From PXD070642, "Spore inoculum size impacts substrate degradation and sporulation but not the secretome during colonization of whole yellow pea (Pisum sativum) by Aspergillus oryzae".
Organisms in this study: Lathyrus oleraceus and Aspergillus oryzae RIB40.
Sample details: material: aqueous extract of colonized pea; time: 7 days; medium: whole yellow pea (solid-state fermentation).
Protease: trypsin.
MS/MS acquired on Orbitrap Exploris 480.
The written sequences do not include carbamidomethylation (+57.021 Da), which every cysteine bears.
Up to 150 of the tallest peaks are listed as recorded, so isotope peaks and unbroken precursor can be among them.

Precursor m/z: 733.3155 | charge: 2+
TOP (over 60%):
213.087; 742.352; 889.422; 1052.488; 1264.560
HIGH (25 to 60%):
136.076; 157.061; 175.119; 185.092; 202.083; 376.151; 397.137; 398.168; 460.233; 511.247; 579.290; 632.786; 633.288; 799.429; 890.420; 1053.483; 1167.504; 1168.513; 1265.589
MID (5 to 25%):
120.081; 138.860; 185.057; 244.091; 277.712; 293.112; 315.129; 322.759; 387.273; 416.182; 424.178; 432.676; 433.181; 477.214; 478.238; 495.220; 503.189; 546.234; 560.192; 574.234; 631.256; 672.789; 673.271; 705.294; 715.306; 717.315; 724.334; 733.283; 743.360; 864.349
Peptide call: SNPDYFYTW[Oxidation]TR
Posterior probability: 0.40
Observed mass: 1464.616 Da
Fragment matches:
  120.081 imm(F)
  136.076 imm(Y)
  175.119 y1
  185.057 b2-NH3
  185.092 internal-PD-CO
  202.083 b2
  213.087 internal-PD
  376.151 internal-PDY
  397.137 b4-NH3
  460.233 y3-H2O
  478.238 y3
  560.192 b5-NH3
  579.290 y4
  632.786 y9 2+
  633.288 y9 2+ isotope
  724.334 y5-H2O
  742.352 y5
  743.360 y5 isotope
  889.422 y6
  890.420 y6 isotope
  1052.488 y7
  1053.483 y7 isotope
  1167.504 y8
  1168.513 y8 isotope
  1264.560 y9